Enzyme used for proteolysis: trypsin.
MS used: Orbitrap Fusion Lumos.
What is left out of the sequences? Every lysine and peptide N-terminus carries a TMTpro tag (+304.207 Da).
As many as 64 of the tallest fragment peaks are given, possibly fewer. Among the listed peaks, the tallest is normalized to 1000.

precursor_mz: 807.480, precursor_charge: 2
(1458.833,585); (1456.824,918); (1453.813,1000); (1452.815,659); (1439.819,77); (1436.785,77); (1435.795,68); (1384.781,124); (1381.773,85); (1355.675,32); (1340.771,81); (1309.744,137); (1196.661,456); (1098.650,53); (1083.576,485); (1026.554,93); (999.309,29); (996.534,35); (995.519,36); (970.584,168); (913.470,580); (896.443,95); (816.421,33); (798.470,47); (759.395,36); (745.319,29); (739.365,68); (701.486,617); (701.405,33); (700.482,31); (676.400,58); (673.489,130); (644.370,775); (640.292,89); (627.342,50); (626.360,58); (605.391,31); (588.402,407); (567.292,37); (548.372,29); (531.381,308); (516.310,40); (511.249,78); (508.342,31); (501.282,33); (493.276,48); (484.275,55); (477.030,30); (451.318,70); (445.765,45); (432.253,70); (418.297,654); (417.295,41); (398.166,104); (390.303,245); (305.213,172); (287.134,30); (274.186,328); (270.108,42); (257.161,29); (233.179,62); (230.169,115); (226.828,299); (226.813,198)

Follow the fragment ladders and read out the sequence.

Charge 2+ and m/z 807.480 put the neutral mass of the precursor at 1612.945 Da.

The y ladder begins at 19.018 (water plus a proton) and is read from the C-terminus:
y2 274.186: +255.168 = a mass that would fit R + V
y4 516.310: +242.124 = a mass that would fit E + L/I
y5 644.370: +128.060 = Q
y6 759.395: +115.025 = D
y7 816.421: +57.026 = G
y8 913.470: +97.049 = P
y9 1026.554: +113.084 = L/I
y10 1083.576: +57.022 = G
y11 1196.661: +113.085 = L/I
Step from the final y ion to the whole peptide (MH+): 417.29 = L/I with the terminal +304.21

Beginning at a proton (1.007), read the b ions from the N-terminus:
b1 418.297: +417.290 = L/I with the terminal +304.21
b2 531.381: +113.084 = L/I
b3 588.402: +57.021 = G
b4 701.486: +113.084 = L/I
b 970.584: +269.098 = an unassigned stretch
b 1098.650: +128.066 = Q
b 1340.771: +242.121 = a mass that would fit E + L/I, or N + Q
What is left from the last b ion to MH+ less water: 255.17 = a mass that would fit R + V

That gives LLGLPGDQ[gap 242.121][gap 255.168]; these steps do not settle the rest. Mass does not tell L from I, so L stands for either.

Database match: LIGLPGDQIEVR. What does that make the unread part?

- IE: calculated 242.127, observed 242.121
- VR: calculated 255.170, observed 255.168
Calculated mass 1612.947 Da; observed 1612.945 Da.

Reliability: 0.99
Assignments:
257.161  y2-NH3
270.108  int(PGD)
274.186  y2
305.213  cleaved tag
390.303  a1
398.166  int(PGDQ)
418.297  b1
511.249  int(PGDQI)
516.310  y4
531.381  b2
588.402  b3
626.360  y5-H2O
627.342  y5-NH3
640.292  int(PGDQIE)
644.370  y5
673.489  a4
701.486  b4
759.395  y6
798.470  precursor-H2O 2+
816.421  y7
896.443  y8-NH3
913.470  y8
970.584  b7
1026.554  y9
1083.576  y10
1098.650  b8
1196.661  y11
1340.771  b10